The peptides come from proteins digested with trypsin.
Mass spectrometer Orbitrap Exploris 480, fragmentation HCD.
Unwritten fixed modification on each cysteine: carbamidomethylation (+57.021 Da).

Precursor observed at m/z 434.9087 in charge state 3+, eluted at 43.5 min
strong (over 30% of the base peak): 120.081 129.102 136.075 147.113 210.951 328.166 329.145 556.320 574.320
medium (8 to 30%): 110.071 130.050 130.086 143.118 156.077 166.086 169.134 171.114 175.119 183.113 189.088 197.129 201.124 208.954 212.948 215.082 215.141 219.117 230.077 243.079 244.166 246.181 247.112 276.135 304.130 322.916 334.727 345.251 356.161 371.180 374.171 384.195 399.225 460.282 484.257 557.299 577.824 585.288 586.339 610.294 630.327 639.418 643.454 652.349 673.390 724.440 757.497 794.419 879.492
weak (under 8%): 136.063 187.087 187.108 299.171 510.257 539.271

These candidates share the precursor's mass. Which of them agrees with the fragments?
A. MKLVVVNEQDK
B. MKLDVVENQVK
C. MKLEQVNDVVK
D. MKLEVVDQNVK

C fits best. Matched b and y ion counts: 2 for A, 3 for B, 8 for C and 3 for D.

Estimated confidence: 0.99
Fragment assignments:
mz,ion
129.10,y1-H2O
130.09,y1-NH3
147.11,y1
246.18,y2
329.15,int VND
345.25,y3
460.28,y4
484.26,b4-H2O
557.30,y5-NH3
574.32,y5
577.82,y10-NH3²⁺
586.34,y10²⁺
630.33,b5
673.39,y6